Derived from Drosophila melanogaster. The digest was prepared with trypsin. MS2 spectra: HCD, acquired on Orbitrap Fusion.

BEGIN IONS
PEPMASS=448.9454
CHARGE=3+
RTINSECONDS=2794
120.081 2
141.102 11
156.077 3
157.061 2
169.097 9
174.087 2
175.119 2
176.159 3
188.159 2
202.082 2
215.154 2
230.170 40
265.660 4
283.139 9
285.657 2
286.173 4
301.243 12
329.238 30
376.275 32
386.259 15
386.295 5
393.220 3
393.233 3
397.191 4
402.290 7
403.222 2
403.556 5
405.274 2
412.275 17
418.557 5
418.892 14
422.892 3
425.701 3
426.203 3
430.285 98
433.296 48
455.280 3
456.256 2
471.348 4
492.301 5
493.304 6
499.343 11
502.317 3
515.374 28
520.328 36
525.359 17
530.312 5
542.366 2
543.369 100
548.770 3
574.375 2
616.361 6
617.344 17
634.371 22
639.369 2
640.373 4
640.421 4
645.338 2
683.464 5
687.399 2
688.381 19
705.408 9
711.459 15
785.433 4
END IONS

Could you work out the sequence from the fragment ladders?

Given a precursor m/z of 448.9454 and a charge of 3+, the neutral mass equals 1343.814 Da.

y ladder as read from the C-terminus, with water plus a proton (19.018) as the base:
y1 376.275: +357.257 = K(+229.16)
y2 433.296: +57.021 = G
y3 520.328: +87.032 = S
y4 634.371: +114.043 = N
y5 705.408: +71.037 = A
Remaining mass between the last y ion and MH+: 639.41 = a gap of unknown composition

b ladder, starting at 1.007 for a proton, read from the N-terminus:
b1 329.238: +328.231 = V with the terminal +229.16
b2 430.285: +101.047 = T
b3 543.369: +113.084 = L/I
b4 640.421: +97.052 = P
b5 711.459: +71.038 = A

The peptide [TMT6plex]-VTIPANSGK[TMT6plex] is the match, with a theoretical mass of 1343.818 Da. The ladders do not distinguish L from I.

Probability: 99%
Ions assigned:
141.102	internal PA-CO
169.097	internal PA
174.087	internal NS-CO
202.082	internal NS
230.170	intact tag
283.139	internal PAN
301.243	a1
329.238	b1
376.275	y1
393.220	y6-NH3^2+
402.290	a2
412.275	b2-H2O
430.285	b2
433.296	y2
502.317	y3-H2O
515.374	a3
520.328	y3
525.359	b3-H2O
543.369	b3
616.361	y4-H2O
617.344	y4-NH3
634.371	y4
640.421	b4
683.464	a5
687.399	y5-H2O
688.381	y5-NH3
705.408	y5
711.459	b5
785.433	y6-NH3